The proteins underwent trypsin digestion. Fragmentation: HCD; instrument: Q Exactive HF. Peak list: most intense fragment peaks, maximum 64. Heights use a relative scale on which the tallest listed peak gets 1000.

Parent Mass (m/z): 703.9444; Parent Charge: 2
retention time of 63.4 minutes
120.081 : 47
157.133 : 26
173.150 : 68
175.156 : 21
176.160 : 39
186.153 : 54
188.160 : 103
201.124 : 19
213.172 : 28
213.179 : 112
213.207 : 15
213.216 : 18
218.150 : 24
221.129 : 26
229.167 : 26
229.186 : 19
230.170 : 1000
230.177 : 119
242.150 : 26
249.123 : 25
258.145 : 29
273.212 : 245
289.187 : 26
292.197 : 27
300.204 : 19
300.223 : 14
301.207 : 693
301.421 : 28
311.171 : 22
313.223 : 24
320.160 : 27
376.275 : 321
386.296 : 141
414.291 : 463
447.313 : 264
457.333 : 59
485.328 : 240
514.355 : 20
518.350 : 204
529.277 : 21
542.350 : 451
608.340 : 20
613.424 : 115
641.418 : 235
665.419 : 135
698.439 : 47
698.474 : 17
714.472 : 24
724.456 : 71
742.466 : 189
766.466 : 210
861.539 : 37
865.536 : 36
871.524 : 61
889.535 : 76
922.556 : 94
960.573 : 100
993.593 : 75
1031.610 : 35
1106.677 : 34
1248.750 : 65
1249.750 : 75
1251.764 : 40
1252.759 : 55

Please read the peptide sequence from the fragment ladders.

The 2+ precursor at m/z 703.9444 corresponds to a neutral mass of 1405.874 Da.

y ions: C-terminus first, starting mass water plus a proton (19.018):
y1 376.275: +357.257 = K(+229.16)
y2 447.313: +71.038 = A
y3 518.350: +71.037 = A
y4 665.419: +147.069 = F
y5 766.466: +101.047 = T
y6 865.536: +99.070 = V
y7 922.556: +57.020 = G
y8 993.593: +71.037 = A
y9 1106.677: +113.084 = L/I
MH+ minus the last y ion: 300.20 = A with the terminal +229.16

b series read N-terminus first; origin at a proton (1.007):
b1 301.207: +300.200 = A with the terminal +229.16
b2 414.291: +113.084 = L/I
b3 485.328: +71.037 = A
b4 542.350: +57.022 = G
b5 641.418: +99.068 = V
b6 742.466: +101.048 = T
b7 889.535: +147.069 = F
b8 960.573: +71.038 = A
b9 1031.610: +71.037 = A
Going from the last b ion to the whole peptide (MH+ minus water): 357.26 = K(+229.16)

The assignment is (tmt)-ALAGVTFAAK(tmt), and calculation gives its mass as 1405.870 Da. The steps do not tell L from I, so the letters chosen there are not shown by the ladders.

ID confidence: 99%
Marked peaks: imm(F) 120.081, internal VT 201.124, internal TF-CO 221.129, whole tag 230.170, internal LAG 242.150, internal TF 249.123, internal GVT 258.145, a1 273.212, b1 301.207, internal TFA 320.160, y1 376.275, a2 386.296, b2 414.291, y2 447.313, a3 457.333, b3 485.328, a4 514.355, y3 518.350, b4 542.350, a5 613.424, b5 641.418, y4 665.419, a6 714.472, b6-H2O 724.456, b6 742.466, y5 766.466, a7 861.539, y6 865.536, b7-H2O 871.524, b7 889.535, y7 922.556, b8 960.573, y8 993.593, b9 1031.610, y9 1106.677